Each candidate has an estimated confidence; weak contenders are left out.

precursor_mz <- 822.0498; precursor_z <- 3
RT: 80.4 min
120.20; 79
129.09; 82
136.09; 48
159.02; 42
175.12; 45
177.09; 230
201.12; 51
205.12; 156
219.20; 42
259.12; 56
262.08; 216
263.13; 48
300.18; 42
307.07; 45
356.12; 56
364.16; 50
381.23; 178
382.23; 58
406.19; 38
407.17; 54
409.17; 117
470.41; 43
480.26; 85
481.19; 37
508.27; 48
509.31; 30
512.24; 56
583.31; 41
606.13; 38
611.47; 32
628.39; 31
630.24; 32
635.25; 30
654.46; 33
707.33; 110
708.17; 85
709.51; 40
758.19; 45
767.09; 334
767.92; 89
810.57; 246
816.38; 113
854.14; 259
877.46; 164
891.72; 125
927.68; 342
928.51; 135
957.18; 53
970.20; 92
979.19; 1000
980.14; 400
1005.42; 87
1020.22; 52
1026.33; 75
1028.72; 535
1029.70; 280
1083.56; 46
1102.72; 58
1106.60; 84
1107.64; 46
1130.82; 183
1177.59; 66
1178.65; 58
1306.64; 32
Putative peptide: GFGFVCFSSPEEATKAVTEMNGR
Reliability: 0.99
PTMs: none | Theoretical neutral mass: 2463.1199 Da | Bonds covered: 15 of 22 | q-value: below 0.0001
Interpreted peaks:
y1 +R 175.12
y6 707.33
y8 +AV 877.46
y9 +K 1005.42
y10 +T 1106.60
y11 +A 1177.59
y12 +E 1306.64
y14(2+) +PE 767.09
y15(2+) +S 810.57
y16(2+) +S 854.14
y17(2+) +F 927.68
y18(2+) +C 979.19
y19(2+) +V 1028.72
y21(2+) +GF 1130.82
b2 +GF 205.12
b3 +G 262.08
b4 +F 409.17
b5 +V 508.27
y18-H2O(2+) 970.20
b12-H2O(2+) 635.25
a2 177.09
a4 381.23
a5 480.26
a6 583.31
precursor-H2O(3+) 816.38
imm(F) 120.20
y10 iso1 1107.64
y11 iso1 1178.65

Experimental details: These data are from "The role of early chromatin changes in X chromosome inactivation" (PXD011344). Sample: Mus musculus. Sample conditions: strain: TX1072 female embryonic stem cell line or derived clone; material: embryonic stem cell nuclear extract; extract: anti-FLAG immunoprecipitation, on-bead digest. The digest was prepared with trypsin. Instrument and fragmentation method: Orbitrap Fusion, HCD. Expect fragment mass errors of up to 0.5 m/z.